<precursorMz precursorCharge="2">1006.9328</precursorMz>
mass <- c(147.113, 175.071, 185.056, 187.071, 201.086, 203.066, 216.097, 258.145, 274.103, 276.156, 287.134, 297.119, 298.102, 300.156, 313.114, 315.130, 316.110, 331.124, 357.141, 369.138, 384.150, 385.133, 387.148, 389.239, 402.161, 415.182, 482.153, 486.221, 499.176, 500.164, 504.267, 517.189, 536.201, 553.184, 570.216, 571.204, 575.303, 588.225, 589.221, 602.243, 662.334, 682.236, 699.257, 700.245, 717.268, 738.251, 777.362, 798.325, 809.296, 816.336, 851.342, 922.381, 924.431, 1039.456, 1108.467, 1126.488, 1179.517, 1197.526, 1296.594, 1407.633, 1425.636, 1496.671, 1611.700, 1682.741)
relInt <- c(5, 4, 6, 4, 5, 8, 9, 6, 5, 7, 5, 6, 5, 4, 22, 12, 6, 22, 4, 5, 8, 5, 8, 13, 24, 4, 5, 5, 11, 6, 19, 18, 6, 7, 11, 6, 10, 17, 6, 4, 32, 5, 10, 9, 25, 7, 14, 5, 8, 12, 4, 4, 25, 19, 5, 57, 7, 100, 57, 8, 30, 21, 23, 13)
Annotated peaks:
147.113,y1
175.071,a2
185.056,b2-18
187.071,AD internal
201.086,AE internal
203.066,b2
216.097,SQ internal
258.145,y2-18
274.103,ASD internal
276.156,y2
287.134,SQA internal
300.156,AEV internal
313.114,b3-18
315.130,QAD internal
331.124,b3
384.150,b4-18
385.133,b4-17
387.148,ADAE internal
389.239,y3
402.161,b4
415.182,DAEV internal
499.176,b5-18
500.164,b5-17
504.267,y4
517.189,b5
570.216,b6-18
571.204,b6-17
575.303,y5
588.225,b6
662.334,y6
699.257,b7-18
700.245,b7-17
717.268,b7
777.362,y7
798.325,b8-18
816.336,b8
924.431,y8
1039.456,y9
1126.488,y10
1179.517,y11-18
1197.526,y11
1296.594,y12
1407.633,y13-18
1425.636,y13
1496.671,y14
1611.700,y15
1682.741,y16
Sequence: DSQADAEVASDFDSADLEK
Estimated confidence: 99%
PTMs: none; Mass error: +0.8 ppm; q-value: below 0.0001; Taxon: Bdellovibrio bacteriovorus; Neutral mass: 2011.851 Da; Stretches of unproven order: D1-S2

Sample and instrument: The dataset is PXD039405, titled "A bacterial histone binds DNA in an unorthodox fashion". Recorded for this sample: organism: Bdellovibrio bacteriovorus; material: cells; extract: whole cell extract; method: Q Exactive, HCD, 120 min gradient. The peptides come from proteins digested with trypsin. Fragmented by HCD.